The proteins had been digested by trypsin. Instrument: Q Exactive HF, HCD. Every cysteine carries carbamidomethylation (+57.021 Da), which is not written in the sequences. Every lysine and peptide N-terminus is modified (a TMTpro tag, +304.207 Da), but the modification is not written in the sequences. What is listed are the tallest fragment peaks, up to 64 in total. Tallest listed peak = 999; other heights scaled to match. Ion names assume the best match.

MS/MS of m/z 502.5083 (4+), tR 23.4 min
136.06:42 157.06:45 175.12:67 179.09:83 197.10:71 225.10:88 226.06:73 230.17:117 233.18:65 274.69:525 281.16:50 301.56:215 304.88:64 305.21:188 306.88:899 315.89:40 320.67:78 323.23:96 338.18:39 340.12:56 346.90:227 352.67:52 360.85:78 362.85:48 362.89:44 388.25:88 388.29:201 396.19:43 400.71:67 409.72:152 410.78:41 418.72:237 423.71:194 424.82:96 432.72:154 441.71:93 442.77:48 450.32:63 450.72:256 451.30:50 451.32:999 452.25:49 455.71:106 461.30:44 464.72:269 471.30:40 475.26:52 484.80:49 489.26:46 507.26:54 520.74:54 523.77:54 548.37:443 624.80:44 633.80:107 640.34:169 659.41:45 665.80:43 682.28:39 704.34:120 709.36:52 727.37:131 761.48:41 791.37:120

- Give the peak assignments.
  [(451.32, "y1+"), (548.37, "y2+"), (274.69, "y2++"), (452.25, "b1+"), (704.34, "b3+"), (352.67, "b3++"), (791.37, "b4+"), (396.19, "b4++"), (464.72, "b5++"), (665.80, "b9++"), (659.41, "y3-H2O+"), (640.34, "b3-CH4SO+"), (727.37, "b4-CH4SO+"), (455.71, "b5-H2O++"), (338.18, "internal SHL"), (340.12, "internal HDS"), (305.21, "whole tag")]

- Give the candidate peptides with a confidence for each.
  M(ox)HDSHLSSDEPK (prob. 0.99)

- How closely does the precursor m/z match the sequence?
  The computed m/z is 502.5079; the error is therefore +0.8 ppm.

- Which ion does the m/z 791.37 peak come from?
  At m/z 791.37 the ion is b4+, which denotes the first 4 residues (MHDS), charge 1+.

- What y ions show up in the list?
  y1 and y2.

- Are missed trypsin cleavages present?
  No, none.